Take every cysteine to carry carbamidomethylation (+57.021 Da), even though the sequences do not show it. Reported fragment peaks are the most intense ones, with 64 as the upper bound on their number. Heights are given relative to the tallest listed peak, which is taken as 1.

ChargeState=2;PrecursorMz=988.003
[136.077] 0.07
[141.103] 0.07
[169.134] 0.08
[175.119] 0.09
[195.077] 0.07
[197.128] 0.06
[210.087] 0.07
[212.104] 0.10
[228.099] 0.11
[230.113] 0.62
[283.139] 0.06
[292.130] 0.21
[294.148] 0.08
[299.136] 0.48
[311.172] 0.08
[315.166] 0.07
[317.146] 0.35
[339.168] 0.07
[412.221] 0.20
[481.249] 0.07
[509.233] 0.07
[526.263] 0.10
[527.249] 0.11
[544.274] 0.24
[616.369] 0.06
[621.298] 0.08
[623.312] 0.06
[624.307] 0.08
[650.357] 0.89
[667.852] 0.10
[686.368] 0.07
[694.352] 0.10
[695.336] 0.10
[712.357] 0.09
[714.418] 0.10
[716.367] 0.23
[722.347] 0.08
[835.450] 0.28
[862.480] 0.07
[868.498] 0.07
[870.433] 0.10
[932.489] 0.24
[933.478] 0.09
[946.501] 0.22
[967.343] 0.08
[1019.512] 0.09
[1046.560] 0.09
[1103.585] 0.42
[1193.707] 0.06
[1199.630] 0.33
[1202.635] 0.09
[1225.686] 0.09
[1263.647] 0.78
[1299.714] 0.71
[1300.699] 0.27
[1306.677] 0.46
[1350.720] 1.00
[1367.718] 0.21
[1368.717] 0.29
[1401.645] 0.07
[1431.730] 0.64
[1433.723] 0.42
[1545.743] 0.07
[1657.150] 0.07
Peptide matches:
  TQSLNPAPFSPLTAQQM(ox)K	99%
PTMs: oxidation on M17 | Chemical formula: C86H139N23O28S | Theoretical neutral mass: 1973.9881 Da | Bonds covered: 12 of 17 | Residues whose order the peaks leave open: T1-Q2, P8-F9, A14-Q16, M17-K18
Interpreted peaks:
| m/z | ion |
|---|---|
| 212.104 | b(2)-H2O |
| 230.113 | b(2) |
| 283.139 | internal NPA |
| 294.148 | y(2) |
| 299.136 | b(3)-H2O |
| 315.166 | internal SLN |
| 317.146 | b(3) |
| 412.221 | b(4)-H2O |
| 526.263 | b(5)-H2O |
| 527.249 | b(5)-NH3 |
| 544.274 | b(5) |
| 621.298 | y(5) |
| 623.312 | b(6)-H2O |
| 624.307 | b(6)-NH3 |
| 667.852 | y(12)²⁺ |
| 694.352 | b(7)-H2O |
| 695.336 | b(7)-NH3 |
| 712.357 | b(7) |
| 716.367 | y(13)²⁺ |
| 722.347 | y(6) |
| 835.450 | y(7) |
| 932.489 | y(8) |
| 1019.512 | y(9) |
| 1263.647 | y(11) |
| 1431.730 | y(13) |
| 1545.743 | y(14) |

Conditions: Sample origin: Homo sapiens. The sample: method: Q Exactive, LC-MS/MS. The peptides result from digestion with trypsin. Fragmented using HCD.